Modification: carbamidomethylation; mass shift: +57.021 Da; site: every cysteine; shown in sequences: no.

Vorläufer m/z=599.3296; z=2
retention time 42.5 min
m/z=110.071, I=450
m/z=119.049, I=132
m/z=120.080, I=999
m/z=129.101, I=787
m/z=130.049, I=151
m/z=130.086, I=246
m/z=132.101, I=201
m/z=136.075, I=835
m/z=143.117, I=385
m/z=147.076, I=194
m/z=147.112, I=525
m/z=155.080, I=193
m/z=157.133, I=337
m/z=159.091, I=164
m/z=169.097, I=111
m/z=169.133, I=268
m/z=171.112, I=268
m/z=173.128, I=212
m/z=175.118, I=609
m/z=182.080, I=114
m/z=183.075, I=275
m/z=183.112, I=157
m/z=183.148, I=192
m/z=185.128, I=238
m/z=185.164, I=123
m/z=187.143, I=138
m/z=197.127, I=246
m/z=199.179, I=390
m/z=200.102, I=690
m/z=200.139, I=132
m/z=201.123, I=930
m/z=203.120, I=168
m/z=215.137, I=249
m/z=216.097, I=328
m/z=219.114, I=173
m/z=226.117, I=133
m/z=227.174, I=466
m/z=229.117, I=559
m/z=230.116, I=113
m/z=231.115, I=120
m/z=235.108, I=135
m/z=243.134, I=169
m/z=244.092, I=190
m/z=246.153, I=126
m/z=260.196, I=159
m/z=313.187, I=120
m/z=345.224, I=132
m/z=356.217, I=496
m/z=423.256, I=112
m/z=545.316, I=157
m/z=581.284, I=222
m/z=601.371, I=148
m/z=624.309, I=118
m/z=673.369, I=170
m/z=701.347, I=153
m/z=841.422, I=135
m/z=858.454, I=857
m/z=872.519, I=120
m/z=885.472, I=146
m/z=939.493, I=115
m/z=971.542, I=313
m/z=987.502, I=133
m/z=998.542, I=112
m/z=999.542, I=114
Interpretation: AQLAIYDYIK - 99%
Modifications: none; Molecular formula: C57H88N12O16; Calculated mass: 1196.6441 Da; Precursor error: +0.4 ppm; Explained intensity: 24%; Backbone bonds with an ion: 6 of 9; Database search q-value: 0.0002; Precursor neutral mass: 1196.645 Da
Matched peaks: 136.075 imm. Y, 129.101 y1-18, 200.102 b2, 147.112 y1, 183.075 b2-17, 130.086 y1-17, 260.196 y2, 701.347 y5, 885.472 y7, 313.187 b3, 999.542 y8 13C, 998.542 y8, 423.256 y3

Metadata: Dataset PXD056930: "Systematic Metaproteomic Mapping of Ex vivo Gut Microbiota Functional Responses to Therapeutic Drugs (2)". Proteolytic enzyme: trypsin. Fragmentation by HCD; spectra measured on Orbitrap Exploris 480.